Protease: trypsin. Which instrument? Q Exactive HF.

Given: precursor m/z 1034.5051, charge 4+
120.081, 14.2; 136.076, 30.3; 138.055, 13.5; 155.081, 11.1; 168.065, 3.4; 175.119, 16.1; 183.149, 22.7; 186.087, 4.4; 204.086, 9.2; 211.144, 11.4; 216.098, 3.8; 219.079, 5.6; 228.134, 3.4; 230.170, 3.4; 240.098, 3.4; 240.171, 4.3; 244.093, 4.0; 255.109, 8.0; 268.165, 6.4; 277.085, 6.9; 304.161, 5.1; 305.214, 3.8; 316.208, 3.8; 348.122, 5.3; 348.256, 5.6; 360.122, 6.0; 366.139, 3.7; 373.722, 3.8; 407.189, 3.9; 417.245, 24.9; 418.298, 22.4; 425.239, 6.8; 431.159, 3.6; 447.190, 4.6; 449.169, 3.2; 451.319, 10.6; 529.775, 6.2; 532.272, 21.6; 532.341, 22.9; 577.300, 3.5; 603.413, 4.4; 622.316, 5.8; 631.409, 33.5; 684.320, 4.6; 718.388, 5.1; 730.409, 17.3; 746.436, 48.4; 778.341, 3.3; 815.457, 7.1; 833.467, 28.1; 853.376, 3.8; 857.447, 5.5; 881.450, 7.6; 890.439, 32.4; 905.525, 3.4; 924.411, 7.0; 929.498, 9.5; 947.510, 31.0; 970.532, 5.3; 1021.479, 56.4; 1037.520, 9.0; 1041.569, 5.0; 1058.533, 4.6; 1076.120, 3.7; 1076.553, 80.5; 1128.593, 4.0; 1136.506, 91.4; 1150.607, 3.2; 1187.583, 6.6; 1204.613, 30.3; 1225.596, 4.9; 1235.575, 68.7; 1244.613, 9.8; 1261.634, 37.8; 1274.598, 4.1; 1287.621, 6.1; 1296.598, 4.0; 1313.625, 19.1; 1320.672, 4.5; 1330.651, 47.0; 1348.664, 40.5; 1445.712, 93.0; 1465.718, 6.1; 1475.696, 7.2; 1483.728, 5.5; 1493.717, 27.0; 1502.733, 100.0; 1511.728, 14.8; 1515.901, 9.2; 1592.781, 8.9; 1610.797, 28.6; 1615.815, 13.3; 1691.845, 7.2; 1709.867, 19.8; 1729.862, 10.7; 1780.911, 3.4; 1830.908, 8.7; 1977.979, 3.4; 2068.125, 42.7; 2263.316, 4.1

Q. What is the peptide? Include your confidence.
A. {"(+304.21)-LNVDSNEQGSYVVAM(+15.99)ETFTNLGPIVDMC(+57.02)VVDLER": 0.99}

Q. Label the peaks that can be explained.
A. 120.081 imm. F; 136.076 imm. Y; 155.081 internal GP; 175.119 y1; 183.149 internal PI-CO; 186.087 internal QG; 211.144 internal PI; 216.098 internal TN; 219.079 internal AM(+15.99); 228.134 internal NL; 244.093 internal NE; 268.165 internal LGP; 277.085 internal M(+15.99)E; 304.161 y2; 305.214 intact tag; 348.122 internal AM(+15.99)E; 407.189 internal GSYV; 417.245 y3; 418.298 b1; 425.239 internal PIVD; 447.190 internal VAM(+15.99)E; 449.169 internal AM(+15.99)ET; 532.272 y4; 532.341 b2; 603.413 a3; 631.409 b3; 730.409 y6; 746.436 b4; 815.457 b5-H2O; 833.467 b5; 890.439 y7; 929.498 b6-H2O; 947.510 b6; 1021.479 y8; 1058.533 b7-H2O; 1076.553 b7; 1136.506 y9; 1187.583 b8-NH3; 1204.613 b8; 1235.575 y10; 1244.613 b9-NH3; 1261.634 b9; 1320.672 a10; 1330.651 b10-H2O; 1348.664 b10; 1445.712 y12; 1483.728 a11; 1493.717 b11-H2O; 1502.733 y13; 1511.728 b11; 1592.781 b12-H2O; 1610.797 b12; 1615.815 y14; 1691.845 b13-H2O; 1709.867 b13; 1729.862 y15; 1780.911 b14; 1830.908 y16; 1977.979 y17

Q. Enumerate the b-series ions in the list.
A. b1, b2, b3, b4, b5, b6, b7, b8, b9, b10, b11, b12, b13 and b14.

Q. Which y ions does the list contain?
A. y1, y2, y3, y4, y6, y7, y8, y9, y10, y12, y13, y14, y15, y16 and y17.

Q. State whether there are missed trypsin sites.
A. Count: 0.

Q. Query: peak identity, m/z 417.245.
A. The signal at m/z 417.245 corresponds to y3, namely the last 3 residues (LER), charge 1+.